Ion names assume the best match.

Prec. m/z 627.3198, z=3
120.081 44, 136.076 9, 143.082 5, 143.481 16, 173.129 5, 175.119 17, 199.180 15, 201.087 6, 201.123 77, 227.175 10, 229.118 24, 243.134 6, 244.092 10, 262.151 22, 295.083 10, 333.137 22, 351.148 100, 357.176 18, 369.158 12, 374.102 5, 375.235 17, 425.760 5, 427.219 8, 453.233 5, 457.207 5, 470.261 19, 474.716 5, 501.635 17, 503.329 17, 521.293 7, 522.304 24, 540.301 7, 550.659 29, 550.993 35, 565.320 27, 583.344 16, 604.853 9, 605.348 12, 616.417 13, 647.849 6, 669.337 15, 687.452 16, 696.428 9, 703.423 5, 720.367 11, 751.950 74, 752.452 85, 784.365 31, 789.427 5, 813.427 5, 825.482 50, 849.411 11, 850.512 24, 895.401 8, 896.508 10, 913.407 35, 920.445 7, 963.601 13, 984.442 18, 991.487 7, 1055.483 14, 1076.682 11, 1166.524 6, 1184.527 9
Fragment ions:
- y1 +R, 175.119
- y2 +S, 262.151
- y3 +I, 375.235
- y4 +F, 522.304
- y5 +M[+15.9949], 669.337
- y6 +D, 784.365
- y7 +E, 913.407
- y7++, 457.207
- y8 +A, 984.442
- y9 +A, 1055.483
- y10 +E, 1184.527
- b2 +IL, 227.175
- b4 +NE, 470.261
- b5 +L, 583.344
- b6 +I, 696.428
- b8 +EA, 896.508
- y6-CH4SO, 720.367
- y7-CH4SO, 849.411
- y7-H2O, 895.401
- y8-CH4SO, 920.445
- y9-CH4SO, 991.487
- y10-H2O, 1166.524
- b4-NH3, 453.233
- a2, 199.180
- internal LNE, 357.176
- Imm-F, 120.081
Proposed sequence: ILNELIEAAEDM[+15.9949]FISR, very strong
Modifications: oxidation on M12
Chemical formula: C82H134N20O28S
Calculated monoisotopic mass: 1878.9397 Da
Mass error: -1.1 ppm
Taxon: Caenorhabditis elegans
Specificity: one end was not made by the enzyme
Residues whose order the peaks leave open: N3-E4

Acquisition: Biological source: Caenorhabditis elegans. Conditions of this sample: treatment: BS3 cross-linking; dose: 0.5 mM BS3; extract: in-gel trypsin digest of cross-linked bands. Digestion: trypsin. MS instrument: Orbitrap Ascend.